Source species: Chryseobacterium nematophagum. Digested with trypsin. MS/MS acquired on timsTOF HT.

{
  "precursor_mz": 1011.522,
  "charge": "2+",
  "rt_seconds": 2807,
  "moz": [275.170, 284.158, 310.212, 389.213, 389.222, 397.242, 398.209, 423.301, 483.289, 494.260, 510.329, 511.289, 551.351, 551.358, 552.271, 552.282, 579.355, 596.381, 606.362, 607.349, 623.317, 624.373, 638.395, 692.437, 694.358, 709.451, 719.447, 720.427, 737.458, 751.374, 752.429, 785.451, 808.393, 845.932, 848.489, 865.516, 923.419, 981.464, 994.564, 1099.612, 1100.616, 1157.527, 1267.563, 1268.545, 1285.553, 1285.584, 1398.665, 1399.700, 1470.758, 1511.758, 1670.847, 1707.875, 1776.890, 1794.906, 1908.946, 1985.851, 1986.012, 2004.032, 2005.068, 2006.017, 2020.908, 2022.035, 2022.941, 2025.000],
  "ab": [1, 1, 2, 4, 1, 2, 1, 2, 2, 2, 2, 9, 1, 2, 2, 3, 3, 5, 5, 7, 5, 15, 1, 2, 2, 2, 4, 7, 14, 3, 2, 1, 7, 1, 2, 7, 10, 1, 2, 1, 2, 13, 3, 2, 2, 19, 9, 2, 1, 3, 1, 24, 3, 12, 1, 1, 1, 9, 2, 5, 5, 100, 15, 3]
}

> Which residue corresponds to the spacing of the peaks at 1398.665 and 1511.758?
The step is 113.093; leucine or isoleucine (L/I) has residue mass 113.084 and matches it.

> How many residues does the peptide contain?
20 residues long.

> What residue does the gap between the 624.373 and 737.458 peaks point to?
The interval measures 113.085 and matches leucine or isoleucine (L/I), residue mass 113.084.

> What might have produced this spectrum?
LNSPVIIQFSN[Deamidated]GGAAYNAGK
Certainty: 99%

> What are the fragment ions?
y3: 275.170
y4: 389.213
y5: 552.282
y6: 623.317
y7: 694.358
y8: 751.374
y9: 808.393
y10: 923.419
y12: 1157.527
y13: 1285.584
y14: 1398.665
y15: 1511.758
y17: 1707.875
y18: 1794.906
y19: 1908.946
b5: 511.289
b6: 624.373
b7: 737.458
b8: 865.516
b10: 1099.612
b15: 1470.758
y13-18: 1267.563
y13-17: 1268.545
y17-17^2+: 845.932
y18-18: 1776.890
b5-17: 494.260
b6-18: 606.362
b6-17: 607.349
b7-18: 719.447
b7-17: 720.427
b8-17: 848.489
b9-18: 994.564
a6: 596.381
parent: 2022.035
int(SPV): 284.158
int(PVI): 310.212
int(IQF): 389.222
int(SPVI): 397.242
int(PVII): 423.301
int(PVIIQ): 551.358
b10 isotope: 1100.616

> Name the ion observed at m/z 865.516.
m/z 865.516 represents b8, namely the first 8 residues (LNSPVIIQ), charge 1+.

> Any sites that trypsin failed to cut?
The peptide contains none.

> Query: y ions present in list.
y3, y4, y5, y6, y7, y8, y9, y10, y12, y13, y14, y15, y17, y18 and y19.